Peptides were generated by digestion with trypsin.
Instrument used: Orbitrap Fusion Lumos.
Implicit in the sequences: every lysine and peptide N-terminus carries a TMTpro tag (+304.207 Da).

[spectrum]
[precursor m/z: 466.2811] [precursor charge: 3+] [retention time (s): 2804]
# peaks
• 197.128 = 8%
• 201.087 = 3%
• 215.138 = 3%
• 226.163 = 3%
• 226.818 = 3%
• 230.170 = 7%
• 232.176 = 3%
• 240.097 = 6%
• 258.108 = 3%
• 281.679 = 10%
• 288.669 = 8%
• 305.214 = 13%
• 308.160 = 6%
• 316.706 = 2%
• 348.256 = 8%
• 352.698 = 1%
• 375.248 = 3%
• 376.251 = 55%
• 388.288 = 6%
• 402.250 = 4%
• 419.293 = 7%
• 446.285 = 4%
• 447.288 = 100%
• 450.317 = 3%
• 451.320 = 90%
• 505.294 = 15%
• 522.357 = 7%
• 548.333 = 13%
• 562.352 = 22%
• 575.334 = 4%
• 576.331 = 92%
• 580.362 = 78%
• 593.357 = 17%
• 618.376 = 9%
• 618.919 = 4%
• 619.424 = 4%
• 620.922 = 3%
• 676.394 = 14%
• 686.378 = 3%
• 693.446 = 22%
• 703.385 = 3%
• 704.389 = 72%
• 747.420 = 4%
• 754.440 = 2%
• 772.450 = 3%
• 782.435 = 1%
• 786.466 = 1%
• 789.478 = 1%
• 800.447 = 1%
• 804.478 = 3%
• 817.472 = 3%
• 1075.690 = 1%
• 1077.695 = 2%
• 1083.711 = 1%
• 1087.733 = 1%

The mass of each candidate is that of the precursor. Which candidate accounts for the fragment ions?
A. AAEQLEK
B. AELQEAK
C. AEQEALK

A fits best.

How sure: 99%
Identified fragments: 201.09 AE internal, 226.16 y1++, 240.10 EQ-H2O internal, 258.11 EQ internal, 281.68 y2-H2O++, 305.21 intact tag, 348.26 a1+, 376.25 b1+, 402.25 y4-H2O++, 419.29 a2+, 447.29 b2+, 451.32 y1+, 548.33 a3+, 562.35 y2-H2O+, 576.33 b3+, 580.36 y2+, 676.39 a4+, 686.38 b4-H2O+, 693.45 y3+, 704.39 b4+, 789.48 a5+, 800.45 b5-NH3+, 804.48 y4-NH3+, 817.47 b5+